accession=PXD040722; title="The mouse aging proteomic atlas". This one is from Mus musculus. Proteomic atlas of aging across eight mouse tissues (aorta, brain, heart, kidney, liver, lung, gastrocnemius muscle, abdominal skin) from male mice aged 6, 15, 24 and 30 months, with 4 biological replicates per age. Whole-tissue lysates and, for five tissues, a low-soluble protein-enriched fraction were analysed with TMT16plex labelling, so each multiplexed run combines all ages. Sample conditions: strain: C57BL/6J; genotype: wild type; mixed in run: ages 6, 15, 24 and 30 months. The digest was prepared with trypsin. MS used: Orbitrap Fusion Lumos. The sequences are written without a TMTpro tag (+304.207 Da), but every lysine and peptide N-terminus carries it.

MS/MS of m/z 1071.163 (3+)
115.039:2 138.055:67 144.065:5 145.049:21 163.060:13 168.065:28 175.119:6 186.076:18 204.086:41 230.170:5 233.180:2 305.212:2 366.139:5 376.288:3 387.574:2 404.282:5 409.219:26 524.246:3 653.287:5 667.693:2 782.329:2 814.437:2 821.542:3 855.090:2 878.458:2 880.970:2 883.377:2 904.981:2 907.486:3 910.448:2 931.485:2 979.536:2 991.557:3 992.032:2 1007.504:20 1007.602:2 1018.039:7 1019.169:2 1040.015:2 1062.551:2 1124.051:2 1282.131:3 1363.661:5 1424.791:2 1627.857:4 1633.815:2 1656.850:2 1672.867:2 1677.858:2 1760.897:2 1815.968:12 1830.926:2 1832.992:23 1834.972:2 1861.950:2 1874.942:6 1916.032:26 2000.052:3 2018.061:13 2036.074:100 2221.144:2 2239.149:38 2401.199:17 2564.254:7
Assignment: VN(HexNAc2Hex6)KTEEDYAR - fairly confident, 90%
Modified residues: an N-glycan of composition HexNAc2Hex6 on N2 | Elemental formula: C119[13C]14H217N19[15N]4O66 | Monoisotopic mass: 3210.4682 Da | Explained intensity: 67% | Bonds covered: 7 of 9 | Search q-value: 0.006 | Source protein: Protein CREG1 (Creg1, O88668) | Location: 159-168 | Observed mass: 3210.467 Da
Ion assignments: 138.055: HexNAc fragment oxonium, 144.065: HexNAc fragment oxonium, 168.065: HexNAc-2H2O oxonium, 175.119: y_1, 186.076: HexNAc-H2O oxonium, 204.086: HexNAc oxonium, 305.212: intact tag, 366.139: HexHexNAc oxonium, 376.288: a_1, 404.282: b_1, 409.219: y_3, 524.246: y_4, 653.287: y_5, 782.329: y_6, 855.090: Y4+++, 883.377: y_7, 1282.131: Y4++, 1424.791: b_7, 1832.992: Y0, 2036.074: Y1, 2239.149: Y2, 2401.199: Y3